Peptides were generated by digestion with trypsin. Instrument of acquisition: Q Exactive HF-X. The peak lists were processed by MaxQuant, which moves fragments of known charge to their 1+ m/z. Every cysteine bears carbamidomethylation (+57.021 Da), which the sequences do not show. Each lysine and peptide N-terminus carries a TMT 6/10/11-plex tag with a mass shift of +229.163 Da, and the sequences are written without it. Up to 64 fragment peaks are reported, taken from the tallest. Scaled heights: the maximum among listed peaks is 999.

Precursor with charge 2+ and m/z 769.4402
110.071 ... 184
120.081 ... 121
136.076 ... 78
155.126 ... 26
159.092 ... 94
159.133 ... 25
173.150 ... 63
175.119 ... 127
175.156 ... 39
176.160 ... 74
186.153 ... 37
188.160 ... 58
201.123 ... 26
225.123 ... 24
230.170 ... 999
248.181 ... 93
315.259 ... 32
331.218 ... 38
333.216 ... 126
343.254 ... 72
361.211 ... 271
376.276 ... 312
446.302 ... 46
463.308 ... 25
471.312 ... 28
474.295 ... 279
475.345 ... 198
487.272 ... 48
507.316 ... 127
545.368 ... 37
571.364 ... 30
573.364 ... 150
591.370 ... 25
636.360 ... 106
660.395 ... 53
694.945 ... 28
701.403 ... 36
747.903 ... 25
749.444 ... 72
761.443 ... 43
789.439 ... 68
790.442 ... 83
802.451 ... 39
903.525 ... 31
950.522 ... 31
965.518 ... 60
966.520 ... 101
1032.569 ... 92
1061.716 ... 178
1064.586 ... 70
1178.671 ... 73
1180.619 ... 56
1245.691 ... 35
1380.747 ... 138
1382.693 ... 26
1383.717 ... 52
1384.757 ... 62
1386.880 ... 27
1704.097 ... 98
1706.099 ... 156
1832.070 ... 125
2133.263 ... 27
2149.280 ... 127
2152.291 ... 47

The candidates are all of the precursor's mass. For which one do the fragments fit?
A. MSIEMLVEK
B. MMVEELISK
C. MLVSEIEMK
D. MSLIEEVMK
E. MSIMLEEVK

Answer: C
b and y ion matches: 2 for A, 3 for B, 11 for C, 3 for D and 3 for E.

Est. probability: 99%
Peak labels:
* 230.170 = tag ion
* 376.276 = y1
* 474.295 = b2
* 361.211 = b1
* 573.364 = b3
* 507.316 = y2
* 333.216 = a1
* 636.360 = y3
* 749.444 = y4
* 1064.586 = y7
* 789.439 = b5
* 965.518 = y6
* 660.395 = b4
* 446.302 = a2
* 761.443 = a5
* 545.368 = a3